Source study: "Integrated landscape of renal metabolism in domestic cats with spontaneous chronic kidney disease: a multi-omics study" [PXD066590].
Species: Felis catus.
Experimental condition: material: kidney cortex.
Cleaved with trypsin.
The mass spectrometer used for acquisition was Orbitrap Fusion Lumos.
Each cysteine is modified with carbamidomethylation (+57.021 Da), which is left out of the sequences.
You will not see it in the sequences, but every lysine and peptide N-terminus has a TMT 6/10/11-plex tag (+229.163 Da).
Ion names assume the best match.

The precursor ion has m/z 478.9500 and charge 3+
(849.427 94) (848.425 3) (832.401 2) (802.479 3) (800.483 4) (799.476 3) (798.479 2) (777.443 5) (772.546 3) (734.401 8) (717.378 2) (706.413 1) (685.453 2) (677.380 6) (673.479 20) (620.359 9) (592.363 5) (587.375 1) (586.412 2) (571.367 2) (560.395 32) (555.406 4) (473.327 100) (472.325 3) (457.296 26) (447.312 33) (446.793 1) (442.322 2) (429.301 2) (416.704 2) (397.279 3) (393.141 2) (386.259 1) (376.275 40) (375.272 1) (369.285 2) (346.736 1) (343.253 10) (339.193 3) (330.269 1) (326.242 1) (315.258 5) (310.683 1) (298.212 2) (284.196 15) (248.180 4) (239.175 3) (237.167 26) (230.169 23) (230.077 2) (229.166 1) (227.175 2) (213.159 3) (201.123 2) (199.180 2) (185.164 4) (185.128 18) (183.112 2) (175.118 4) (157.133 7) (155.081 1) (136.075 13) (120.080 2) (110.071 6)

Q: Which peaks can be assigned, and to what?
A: y1+ +K = 376.275, y2+ +P = 473.327, y2++ = 237.167, y3+ +I = 586.412, b1+ +I = 343.253, b2+ +N = 457.296, b3+ +Y = 620.359, b4+ +G = 677.380, b5+ +G = 734.401, b6+ +D = 849.427, b5-NH3+ = 717.378, b6-NH3+ = 832.401, a1+ = 315.258, a2+ = 429.301, a3+ = 592.363, internal GGD = 230.077, internal YGGD = 393.141, Y immonium = 136.075, intact tag = 230.169

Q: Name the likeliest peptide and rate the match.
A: {"INYGGDIPK": "very high"}